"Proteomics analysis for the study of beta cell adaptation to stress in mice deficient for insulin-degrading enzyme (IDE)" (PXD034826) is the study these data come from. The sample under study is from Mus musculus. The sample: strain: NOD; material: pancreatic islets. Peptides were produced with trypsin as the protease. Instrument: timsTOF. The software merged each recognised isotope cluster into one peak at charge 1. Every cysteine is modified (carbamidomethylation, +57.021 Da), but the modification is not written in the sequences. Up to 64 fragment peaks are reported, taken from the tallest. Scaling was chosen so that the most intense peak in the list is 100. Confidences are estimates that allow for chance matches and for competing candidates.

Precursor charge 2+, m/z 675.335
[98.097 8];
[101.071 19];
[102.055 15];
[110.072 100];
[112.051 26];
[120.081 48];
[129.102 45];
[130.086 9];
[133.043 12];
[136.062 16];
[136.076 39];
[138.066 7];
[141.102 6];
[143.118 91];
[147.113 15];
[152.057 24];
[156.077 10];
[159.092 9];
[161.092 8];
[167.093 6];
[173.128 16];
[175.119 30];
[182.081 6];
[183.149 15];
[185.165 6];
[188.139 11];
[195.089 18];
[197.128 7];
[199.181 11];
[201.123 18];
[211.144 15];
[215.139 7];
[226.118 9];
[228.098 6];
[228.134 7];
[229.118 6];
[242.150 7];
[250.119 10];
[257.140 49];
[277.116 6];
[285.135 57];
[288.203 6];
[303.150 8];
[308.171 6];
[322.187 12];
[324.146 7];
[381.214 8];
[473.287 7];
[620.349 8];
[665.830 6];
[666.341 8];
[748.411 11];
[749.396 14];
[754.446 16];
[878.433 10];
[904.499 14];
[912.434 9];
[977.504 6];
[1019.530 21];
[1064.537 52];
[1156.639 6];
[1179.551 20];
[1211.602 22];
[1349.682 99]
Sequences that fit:
#1 HFSVEGQLEFR via the M+1 peak, probable
Modifications: none
Calculated mass: 1347.6571 Da
Matched intensity: 37%
Backbone bonds with an ion: 7 of 10
Observed mass: 1348.655 Da (M+1 peak)
Peak assignments:
[98.097 8] ?;
[101.071 19] immonium Q;
[102.055 15] immonium E;
[110.072 100] immonium H;
[112.051 26] ?;
[120.081 48] immonium F;
[129.102 45] ?;
[130.086 9] ?;
[133.043 12] ?;
[136.062 16] ?;
[136.076 39] ?;
[138.066 7] ?;
[141.102 6] ?;
[143.118 91] ?;
[147.113 15] ?;
[152.057 24] ?;
[156.077 10] ?;
[159.092 9] ?;
[161.092 8] ?;
[167.093 6] ?;
[173.128 16] ?;
[175.119 30] y1;
[182.081 6] ?;
[183.149 15] ?;
[185.165 6] ?;
[188.139 11] ?;
[195.089 18] ?;
[197.128 7] ?;
[199.181 11] ?;
[201.123 18] ?;
[211.144 15] ?;
[215.139 7] ?;
[226.118 9] ?;
[228.098 6] ?;
[228.134 7] ?;
[229.118 6] ?;
[242.150 7] ?;
[250.119 10] ?;
[257.140 49] a2;
[277.116 6] ?;
[285.135 57] b2;
[288.203 6] ?;
[303.150 8] ?;
[308.171 6] ?;
[322.187 12] y2;
[324.146 7] ?;
[381.214 8] ?;
[473.287 7] ?;
[620.349 8] ?;
[665.830 6] p-H2O++;
[666.341 8] ?;
[748.411 11] ?;
[749.396 14] y6;
[754.446 16] ?;
[878.433 10] y7;
[904.499 14] ?;
[912.434 9] ?;
[977.504 6] y8;
[1019.530 21] ?;
[1064.537 52] y9;
[1156.639 6] ?;
[1179.551 20] ?;
[1211.602 22] y10;
[1349.682 99] ?